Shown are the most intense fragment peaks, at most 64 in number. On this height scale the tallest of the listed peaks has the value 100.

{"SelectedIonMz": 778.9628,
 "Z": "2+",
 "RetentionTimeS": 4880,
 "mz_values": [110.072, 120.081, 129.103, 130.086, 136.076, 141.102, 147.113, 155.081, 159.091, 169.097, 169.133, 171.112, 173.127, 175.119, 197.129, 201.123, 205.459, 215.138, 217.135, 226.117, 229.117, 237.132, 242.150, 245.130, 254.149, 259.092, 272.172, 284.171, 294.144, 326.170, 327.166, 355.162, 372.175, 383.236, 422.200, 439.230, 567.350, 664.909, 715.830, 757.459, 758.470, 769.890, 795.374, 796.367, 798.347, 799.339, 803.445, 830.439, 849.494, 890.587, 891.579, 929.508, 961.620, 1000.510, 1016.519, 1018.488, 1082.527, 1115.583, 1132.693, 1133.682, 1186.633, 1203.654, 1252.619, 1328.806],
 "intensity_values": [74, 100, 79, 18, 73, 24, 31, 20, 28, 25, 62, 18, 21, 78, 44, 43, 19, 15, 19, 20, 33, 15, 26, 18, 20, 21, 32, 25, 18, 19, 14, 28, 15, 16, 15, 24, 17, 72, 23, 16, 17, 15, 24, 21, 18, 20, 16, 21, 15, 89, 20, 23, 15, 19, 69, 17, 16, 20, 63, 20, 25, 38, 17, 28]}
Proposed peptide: VEPVGNAPLLALVHK
Chance of being right: 0.99
Mods: none | Formula: C72H121N19O19 | Matched intensity: 35% | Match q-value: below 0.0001 | Protein's organism: Homo sapiens | Order taken from the database: V1-E2, G5-N6, P8-L10, A11-L12
Explained peaks: {"y8+": 890.587, "y1-H2O+": 129.103, "H immonium": 110.072, "y13++": 664.909, "y11+": 1132.693, "a2+": 201.123, "b2+": 229.117, "y1+": 147.113, "y13+": 1328.806, "y2+": 284.171, "internal-PVGNA": 439.230, "internal-PVG": 254.149, "b3+": 326.170, "y1-NH3+": 130.086, "y5+": 567.350, "y3+": 383.236, "y9+": 961.620}

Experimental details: Sampled organism(s): Homo sapiens. Recorded for this sample: material: anti-Flag immunoprecipitate from whole-cell lysate; extract: Flag affinity pull-down, SDS-PAGE gel bands. The peptides come from proteins digested with trypsin. Tandem mass spectra were obtained on Q Exactive HF by means of HCD fragmentation.